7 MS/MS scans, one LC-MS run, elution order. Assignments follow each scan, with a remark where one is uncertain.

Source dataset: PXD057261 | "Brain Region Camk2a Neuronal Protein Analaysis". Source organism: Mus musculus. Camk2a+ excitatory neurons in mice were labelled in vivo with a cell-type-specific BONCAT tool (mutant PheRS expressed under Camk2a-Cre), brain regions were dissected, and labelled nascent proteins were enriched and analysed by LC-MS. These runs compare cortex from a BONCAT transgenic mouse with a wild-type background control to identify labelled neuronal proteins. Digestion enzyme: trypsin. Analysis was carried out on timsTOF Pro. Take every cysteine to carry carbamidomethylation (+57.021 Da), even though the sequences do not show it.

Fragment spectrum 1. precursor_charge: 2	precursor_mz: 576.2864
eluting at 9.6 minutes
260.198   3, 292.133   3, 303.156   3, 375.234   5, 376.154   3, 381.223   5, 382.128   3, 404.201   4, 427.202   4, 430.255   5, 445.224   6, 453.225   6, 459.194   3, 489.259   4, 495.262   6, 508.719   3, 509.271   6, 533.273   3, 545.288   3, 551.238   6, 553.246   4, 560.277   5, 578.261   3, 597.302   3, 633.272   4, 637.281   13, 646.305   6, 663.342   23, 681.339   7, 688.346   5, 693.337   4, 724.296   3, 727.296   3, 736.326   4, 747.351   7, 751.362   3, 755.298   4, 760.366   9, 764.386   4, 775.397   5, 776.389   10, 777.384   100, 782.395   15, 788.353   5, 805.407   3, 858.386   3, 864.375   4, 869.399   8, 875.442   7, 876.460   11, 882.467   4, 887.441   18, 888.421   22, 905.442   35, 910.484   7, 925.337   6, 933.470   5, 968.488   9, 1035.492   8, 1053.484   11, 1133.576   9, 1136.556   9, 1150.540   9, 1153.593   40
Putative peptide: VFQNSSNLSR
Assignment confidence: uncertain
Peak labels:
260.198   3 [?], 292.133   3 [?], 303.156   3 [?], 375.234   5 [y3], 376.154   3 [?], 381.223   5 [?], 382.128   3 [?], 404.201   4 [?], 427.202   4 [?], 430.255   5 [?], 445.224   6 [?], 453.225   6 [y8(2+)], 459.194   3 [?], 489.259   4 [?], 495.262   6 [?], 508.719   3 [?], 509.271   6 [?], 533.273   3 [?], 545.288   3 [?], 551.238   6 [?], 553.246   4 [?], 560.277   5 [?], 578.261   3 [?], 597.302   3 [?], 633.272   4 [?], 637.281   13 [?], 646.305   6 [?], 663.342   23 [y6], 681.339   7 [?], 688.346   5 [?], 693.337   4 [?], 724.296   3 [?], 727.296   3 [?], 736.326   4 [?], 747.351   7 [?], 751.362   3 [?], 755.298   4 [?], 760.366   9 [?], 764.386   4 [?], 775.397   5 [?], 776.389   10 [?], 777.384   100 [y7], 782.395   15 [?], 788.353   5 [?], 805.407   3 [?], 858.386   3 [?], 864.375   4 [?], 869.399   8 [?], 875.442   7 [?], 876.460   11 [?], 882.467   4 [?], 887.441   18 [?], 888.421   22 [y8-17], 905.442   35 [y8], 910.484   7 [?], 925.337   6 [?], 933.470   5 [?], 968.488   9 [?], 1035.492   8 [y9-17], 1053.484   11 [?], 1133.576   9 [?], 1136.556   9 [?], 1150.540   9 [?], 1153.593   40 [?]

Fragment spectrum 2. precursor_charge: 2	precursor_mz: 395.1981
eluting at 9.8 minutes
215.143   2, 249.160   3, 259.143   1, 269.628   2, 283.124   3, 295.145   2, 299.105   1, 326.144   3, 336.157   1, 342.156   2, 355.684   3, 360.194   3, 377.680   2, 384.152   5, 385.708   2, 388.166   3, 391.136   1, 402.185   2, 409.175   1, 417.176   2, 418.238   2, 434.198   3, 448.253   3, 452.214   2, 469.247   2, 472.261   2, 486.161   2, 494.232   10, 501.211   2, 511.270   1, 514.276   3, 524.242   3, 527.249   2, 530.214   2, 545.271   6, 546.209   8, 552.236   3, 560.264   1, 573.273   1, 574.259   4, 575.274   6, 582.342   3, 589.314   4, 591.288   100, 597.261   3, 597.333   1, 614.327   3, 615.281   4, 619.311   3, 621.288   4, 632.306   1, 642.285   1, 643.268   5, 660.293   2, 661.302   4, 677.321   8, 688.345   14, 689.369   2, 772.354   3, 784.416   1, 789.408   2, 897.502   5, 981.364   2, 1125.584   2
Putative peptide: TPPGFDR
Assignment confidence: favoured
Peak labels:
215.143   2 [?], 249.160   3 [?], 259.143   1 [?], 269.628   2 [?], 283.124   3 [?], 295.145   2 [?], 299.105   1 [?], 326.144   3 [?], 336.157   1 [y6-17(2+)], 342.156   2 [?], 355.684   3 [?], 360.194   3 [?], 377.680   2 [?], 384.152   5 [?], 385.708   2 [?], 388.166   3 [?], 391.136   1 [?], 402.185   2 [?], 409.175   1 [?], 417.176   2 [int(PGFD)], 418.238   2 [?], 434.198   3 [?], 448.253   3 [?], 452.214   2 [?], 469.247   2 [?], 472.261   2 [?], 486.161   2 [?], 494.232   10 [y4], 501.211   2 [?], 511.270   1 [?], 514.276   3 [?], 524.242   3 [?], 527.249   2 [?], 530.214   2 [?], 545.271   6 [?], 546.209   8 [?], 552.236   3 [?], 560.264   1 [?], 573.273   1 [y5-18], 574.259   4 [y5-17], 575.274   6 [?], 582.342   3 [?], 589.314   4 [?], 591.288   100 [y5], 597.261   3 [b6-18], 597.333   1 [?], 614.327   3 [?], 615.281   4 [b6], 619.311   3 [?], 621.288   4 [?], 632.306   1 [?], 642.285   1 [?], 643.268   5 [?], 660.293   2 [?], 661.302   4 [?], 677.321   8 [?], 688.345   14 [y6], 689.369   2 [?], 772.354   3 [?], 784.416   1 [?], 789.408   2 [?], 897.502   5 [?], 981.364   2 [?], 1125.584   2 [?]

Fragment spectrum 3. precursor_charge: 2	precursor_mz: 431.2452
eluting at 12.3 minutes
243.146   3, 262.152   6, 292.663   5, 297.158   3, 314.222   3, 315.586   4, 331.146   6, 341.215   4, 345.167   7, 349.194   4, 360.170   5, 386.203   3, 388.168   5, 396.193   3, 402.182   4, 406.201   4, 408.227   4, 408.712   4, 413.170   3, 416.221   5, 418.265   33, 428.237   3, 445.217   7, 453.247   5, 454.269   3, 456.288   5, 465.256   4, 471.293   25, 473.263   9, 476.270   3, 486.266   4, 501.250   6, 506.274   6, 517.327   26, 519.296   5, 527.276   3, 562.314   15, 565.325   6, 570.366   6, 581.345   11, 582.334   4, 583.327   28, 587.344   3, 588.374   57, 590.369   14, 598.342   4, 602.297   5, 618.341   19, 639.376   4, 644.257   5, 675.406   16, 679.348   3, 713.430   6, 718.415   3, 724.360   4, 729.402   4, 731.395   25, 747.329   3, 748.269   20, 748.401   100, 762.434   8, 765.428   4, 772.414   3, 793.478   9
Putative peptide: ICAVGITK
Assignment confidence: favoured
Peak labels:
243.146   3 [?], 262.152   6 [?], 292.663   5 [?], 297.158   3 [?], 314.222   3 [?], 315.586   4 [?], 331.146   6 [?], 341.215   4 [int(AVGI)], 345.167   7 [?], 349.194   4 [?], 360.170   5 [?], 386.203   3 [?], 388.168   5 [?], 396.193   3 [?], 402.182   4 [?], 406.201   4 [?], 408.227   4 [?], 408.712   4 [?], 413.170   3 [?], 416.221   5 [?], 418.265   33 [y4], 428.237   3 [?], 445.217   7 [?], 453.247   5 [?], 454.269   3 [?], 456.288   5 [?], 465.256   4 [?], 471.293   25 [?], 473.263   9 [?], 476.270   3 [?], 486.266   4 [?], 501.250   6 [b5], 506.274   6 [?], 517.327   26 [y5], 519.296   5 [?], 527.276   3 [?], 562.314   15 [?], 565.325   6 [?], 570.366   6 [y6-18], 581.345   11 [?], 582.334   4 [?], 583.327   28 [?], 587.344   3 [?], 588.374   57 [y6], 590.369   14 [?], 598.342   4 [?], 602.297   5 [?], 618.341   19 [?], 639.376   4 [?], 644.257   5 [?], 675.406   16 [?], 679.348   3 [?], 713.430   6 [?], 718.415   3 [?], 724.360   4 [?], 729.402   4 [?], 731.395   25 [?], 747.329   3 [?], 748.269   20 [?], 748.401   100 [y7], 762.434   8 [?], 765.428   4 [?], 772.414   3 [?], 793.478   9 [?]

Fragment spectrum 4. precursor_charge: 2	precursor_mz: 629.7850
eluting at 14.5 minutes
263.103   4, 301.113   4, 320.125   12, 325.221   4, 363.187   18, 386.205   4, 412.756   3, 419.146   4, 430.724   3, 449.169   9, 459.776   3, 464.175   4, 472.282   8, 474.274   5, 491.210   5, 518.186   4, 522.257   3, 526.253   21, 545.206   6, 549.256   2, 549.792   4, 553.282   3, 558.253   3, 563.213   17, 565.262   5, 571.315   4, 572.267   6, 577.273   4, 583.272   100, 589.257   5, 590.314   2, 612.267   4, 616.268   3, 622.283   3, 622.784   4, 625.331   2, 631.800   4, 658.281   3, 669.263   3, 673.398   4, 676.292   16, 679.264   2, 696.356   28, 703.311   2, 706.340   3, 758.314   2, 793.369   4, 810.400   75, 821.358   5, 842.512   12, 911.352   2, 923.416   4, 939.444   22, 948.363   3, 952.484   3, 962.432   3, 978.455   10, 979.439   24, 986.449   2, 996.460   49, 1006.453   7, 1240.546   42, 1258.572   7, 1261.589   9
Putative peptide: unidentified

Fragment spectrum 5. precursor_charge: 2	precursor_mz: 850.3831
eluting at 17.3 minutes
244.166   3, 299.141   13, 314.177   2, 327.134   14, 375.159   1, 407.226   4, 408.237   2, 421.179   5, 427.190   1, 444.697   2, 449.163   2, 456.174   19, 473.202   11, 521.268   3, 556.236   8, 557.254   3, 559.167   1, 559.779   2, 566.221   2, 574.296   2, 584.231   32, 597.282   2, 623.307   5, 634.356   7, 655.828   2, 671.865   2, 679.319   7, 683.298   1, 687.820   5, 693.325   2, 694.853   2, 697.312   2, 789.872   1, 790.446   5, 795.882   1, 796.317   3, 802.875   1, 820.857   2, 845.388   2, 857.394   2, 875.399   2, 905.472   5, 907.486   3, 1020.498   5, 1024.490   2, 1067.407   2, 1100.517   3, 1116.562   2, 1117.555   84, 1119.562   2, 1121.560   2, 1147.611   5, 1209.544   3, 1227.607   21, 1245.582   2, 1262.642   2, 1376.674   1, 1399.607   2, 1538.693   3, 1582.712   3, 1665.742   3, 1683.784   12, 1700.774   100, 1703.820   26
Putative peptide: no confident match
Several fragments fit a peptide of similar m/z: YYEQPDNGVLNYPK [z=2] - 244.166 [y2], 327.134 [b2], 407.226 [y3], 456.174 [b3], 521.268 [y4], 584.231 [b4], 634.356 [y5], 790.446 [y7], 796.317 [b6], 1116.562 [y10]

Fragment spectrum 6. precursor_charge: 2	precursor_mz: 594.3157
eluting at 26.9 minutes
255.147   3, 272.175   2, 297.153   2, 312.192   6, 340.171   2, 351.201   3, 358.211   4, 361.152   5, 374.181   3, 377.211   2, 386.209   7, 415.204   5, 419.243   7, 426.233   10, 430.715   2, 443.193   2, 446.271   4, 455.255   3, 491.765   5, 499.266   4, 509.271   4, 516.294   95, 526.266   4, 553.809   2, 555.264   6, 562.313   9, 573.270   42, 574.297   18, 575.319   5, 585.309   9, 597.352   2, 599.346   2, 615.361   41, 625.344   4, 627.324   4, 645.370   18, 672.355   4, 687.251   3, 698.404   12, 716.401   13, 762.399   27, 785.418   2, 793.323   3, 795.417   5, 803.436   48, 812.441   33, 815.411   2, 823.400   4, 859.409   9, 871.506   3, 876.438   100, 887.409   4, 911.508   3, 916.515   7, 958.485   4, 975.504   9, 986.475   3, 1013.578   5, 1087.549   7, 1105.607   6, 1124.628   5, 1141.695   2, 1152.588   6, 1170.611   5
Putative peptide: unassigned

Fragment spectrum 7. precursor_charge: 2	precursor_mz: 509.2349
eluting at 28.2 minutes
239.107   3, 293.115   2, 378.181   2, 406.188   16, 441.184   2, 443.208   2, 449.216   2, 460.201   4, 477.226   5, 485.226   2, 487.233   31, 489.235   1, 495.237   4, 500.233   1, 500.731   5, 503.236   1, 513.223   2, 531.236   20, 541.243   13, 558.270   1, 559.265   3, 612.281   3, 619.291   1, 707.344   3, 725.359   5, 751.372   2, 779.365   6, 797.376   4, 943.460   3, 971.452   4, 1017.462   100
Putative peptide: unidentified